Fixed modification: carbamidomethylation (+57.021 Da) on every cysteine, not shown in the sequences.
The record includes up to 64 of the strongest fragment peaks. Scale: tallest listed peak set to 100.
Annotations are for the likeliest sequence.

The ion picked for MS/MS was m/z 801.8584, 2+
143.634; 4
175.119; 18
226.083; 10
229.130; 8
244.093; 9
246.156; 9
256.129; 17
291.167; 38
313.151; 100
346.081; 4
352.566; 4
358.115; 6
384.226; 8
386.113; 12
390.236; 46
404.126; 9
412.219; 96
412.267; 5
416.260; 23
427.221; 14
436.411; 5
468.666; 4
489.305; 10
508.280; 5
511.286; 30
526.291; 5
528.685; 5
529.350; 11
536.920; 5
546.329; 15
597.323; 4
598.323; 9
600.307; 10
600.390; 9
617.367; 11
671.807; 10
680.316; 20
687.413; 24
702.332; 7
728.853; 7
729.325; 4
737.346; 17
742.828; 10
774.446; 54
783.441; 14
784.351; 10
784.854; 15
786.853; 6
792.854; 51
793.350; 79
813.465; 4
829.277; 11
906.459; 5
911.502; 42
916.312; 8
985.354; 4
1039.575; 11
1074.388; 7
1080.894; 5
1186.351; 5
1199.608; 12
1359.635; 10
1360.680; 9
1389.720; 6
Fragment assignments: 175.119 -> y1 +R, 246.156 -> y2 +A, 416.260 -> y4 +GL, 529.350 -> y5 +L, 600.390 -> y6 +A, 687.413 -> y7 +S, 774.446 -> y8 +S, 911.502 -> y9 +H, 1039.575 -> y10 +Q, 1199.608 -> y11 +C, 600.307 -> y11++, 1359.635 -> y12 +C, 680.316 -> y12++, 737.346 -> y13++ +N, 244.093 -> b2 +(ac)-SN, 404.126 -> b3 +C, 829.277 -> b6 +CQH, 916.312 -> b7 +S, 1074.388 -> b9 +SA, 229.130 -> y2-NH3, 511.286 -> y10-H2O++, 671.807 -> y12-NH3++, 226.083 -> b2-H2O, 386.113 -> b3-H2O, 528.685 -> b9-H2O++, 792.854 -> p-H2O++, 793.350 -> p-NH3++
Match: (ac)-SNCCQHSSALGLAR (almost certain)
Modifications: acetylation on the N-terminus; Formula: C62H103N23O23S2; Intensity explained: 49%; Bond coverage: 12 of 13

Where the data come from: The material is from Homo sapiens. Digestion: trypsin. These are HCD spectra.